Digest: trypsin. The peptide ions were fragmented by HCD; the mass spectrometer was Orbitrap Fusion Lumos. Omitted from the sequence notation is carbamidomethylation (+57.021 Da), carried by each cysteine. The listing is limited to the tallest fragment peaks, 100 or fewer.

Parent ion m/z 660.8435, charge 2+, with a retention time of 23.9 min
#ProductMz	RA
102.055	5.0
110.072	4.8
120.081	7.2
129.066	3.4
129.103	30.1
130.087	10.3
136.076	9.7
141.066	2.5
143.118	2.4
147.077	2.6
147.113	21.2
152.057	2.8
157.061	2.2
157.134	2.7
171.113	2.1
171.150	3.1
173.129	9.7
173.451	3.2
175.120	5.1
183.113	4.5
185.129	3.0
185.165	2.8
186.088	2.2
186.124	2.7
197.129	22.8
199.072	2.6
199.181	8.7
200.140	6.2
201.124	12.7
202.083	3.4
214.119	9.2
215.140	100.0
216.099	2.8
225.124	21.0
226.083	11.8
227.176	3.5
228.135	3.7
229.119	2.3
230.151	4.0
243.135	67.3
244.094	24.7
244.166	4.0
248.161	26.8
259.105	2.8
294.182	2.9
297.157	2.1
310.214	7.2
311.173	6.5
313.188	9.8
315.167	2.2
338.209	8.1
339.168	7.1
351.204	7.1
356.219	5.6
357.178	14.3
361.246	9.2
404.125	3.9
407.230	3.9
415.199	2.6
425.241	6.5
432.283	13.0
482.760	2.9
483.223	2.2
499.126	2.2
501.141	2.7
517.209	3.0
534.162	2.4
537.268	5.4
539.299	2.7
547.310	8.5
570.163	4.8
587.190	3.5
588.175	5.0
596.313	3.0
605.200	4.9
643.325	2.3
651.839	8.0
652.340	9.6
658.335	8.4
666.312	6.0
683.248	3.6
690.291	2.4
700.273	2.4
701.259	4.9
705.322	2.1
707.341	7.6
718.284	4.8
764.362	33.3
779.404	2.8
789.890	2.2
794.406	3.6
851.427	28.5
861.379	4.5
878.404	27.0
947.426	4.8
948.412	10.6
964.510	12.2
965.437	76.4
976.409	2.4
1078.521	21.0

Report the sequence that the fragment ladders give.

From precursor m/z 660.8435 and charge 2+, the neutral mass comes to 1319.672 Da.

y ions in order from the C-terminus, measured from water plus a proton (19.018):
y1 147.113: +128.095 = K
y2 294.182: +147.069 = F
y3 351.204: +57.022 = G
y? 537.268: +186.064 = a gap (could be W, or A + D, or E + G, in either order)
y? 666.312: +129.044 = E
y? 794.406: +128.094 = K
y? 851.427: +57.021 = G
y? 964.510: +113.083 = L/I
Delta mass, final y ion to intact peptide (MH+): 356.17 = a gap of unknown composition

b ladder, starting at 1.007 for a proton, read from the N-terminus:
b2 244.094: +243.087 = a gap (could be D + Q, or E + N, or G + W, in either order)
b3 357.178: +113.084 = L/I

These steps get as far as <gap 243.087>LLGKE<gap 186.064>GFK, leaving the gaps open. L stands for leucine or isoleucine, which have the same mass.

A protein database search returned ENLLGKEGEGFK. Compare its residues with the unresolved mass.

Gap 243.087 -> EN (243.086)
Gap 186.064 -> GE (186.064)
Its calculated mass is 1319.672 Da, and the precursor gives 1319.672.

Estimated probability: 99%
Peak identities: {"102.055": "a1", "120.081": "immonium F", "129.103": "y1-H2O", "130.087": "y1-NH3", "147.113": "y1", "216.099": "a2", "226.083": "b2-H2O", "244.094": "b2", "294.182": "y2", "297.157": "GKE-H2O internal", "315.167": "GKE internal", "339.168": "b3-H2O", "351.204": "y3", "357.178": "b3", "482.760": "y9^2+", "537.268": "y5", "539.299": "y10^2+", "651.839": "precursor-H2O^2+", "652.340": "precursor-H2O^2+ iso1", "666.312": "y6", "794.406": "y7", "851.427": "y8", "964.510": "y9"}
Probable second peptide in the scan: ELISNGCDAITK (2+, m/z 660.83): b2 243.135, y2 248.161, b3 356.219, y3 361.246, y4 432.283, y5 547.310, y6 707.341, y7 764.362, y8 878.404, y9 965.437, y10 1078.521